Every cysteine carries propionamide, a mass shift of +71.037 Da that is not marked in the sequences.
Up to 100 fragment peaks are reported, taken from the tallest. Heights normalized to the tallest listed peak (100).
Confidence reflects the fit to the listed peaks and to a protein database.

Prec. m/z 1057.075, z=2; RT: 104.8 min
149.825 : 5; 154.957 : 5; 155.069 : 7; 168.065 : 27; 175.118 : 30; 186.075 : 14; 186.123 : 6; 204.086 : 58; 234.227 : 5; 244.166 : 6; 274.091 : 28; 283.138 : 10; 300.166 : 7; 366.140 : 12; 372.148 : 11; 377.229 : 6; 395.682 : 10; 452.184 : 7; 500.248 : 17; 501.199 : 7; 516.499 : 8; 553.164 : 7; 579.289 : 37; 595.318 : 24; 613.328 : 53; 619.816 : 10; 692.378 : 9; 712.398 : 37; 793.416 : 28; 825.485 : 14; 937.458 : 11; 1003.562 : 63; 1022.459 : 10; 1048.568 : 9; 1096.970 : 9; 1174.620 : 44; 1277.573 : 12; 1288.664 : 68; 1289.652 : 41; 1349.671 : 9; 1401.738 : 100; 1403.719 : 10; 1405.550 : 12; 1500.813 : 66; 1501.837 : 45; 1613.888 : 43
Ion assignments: {"y12": 1401.738, "y11": 1288.664, "y13": 1500.813, "y8": 1003.562, "b6": 613.328, "y10": 1174.620, "y14": 1613.888, "b7": 712.398, "y4": 579.289, "y1": 175.118, "y6": 793.416, "b6-H2O": 595.318, "b5": 500.248, "b8": 825.485, "b4": 372.148, "precursor-NH3++": 1048.568, "y5": 692.378, "internal NGK": 300.166, "internal GK": 186.123}
Proposed peptide: AENGKLVINGNPITIFQER
Confidence: confident
Calculated mass: 2112.1328 Da
Matched intensity: 63%
Bonds covered: 11 of 18
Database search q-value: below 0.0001
Organism: Homo sapiens
Precursor neutral mass: 2112.135 Da

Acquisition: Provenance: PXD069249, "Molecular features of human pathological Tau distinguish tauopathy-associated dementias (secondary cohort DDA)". In terms of species, the sample is from Homo sapiens. Sample conditions: material: brain tissue, Brodmann area 39; extract: sarkosyl-insoluble fraction; clinical group: progressive supranuclear palsy. The protease here was trypsin. Acquisition details: instrument Q Exactive HF, fragmentation HCD.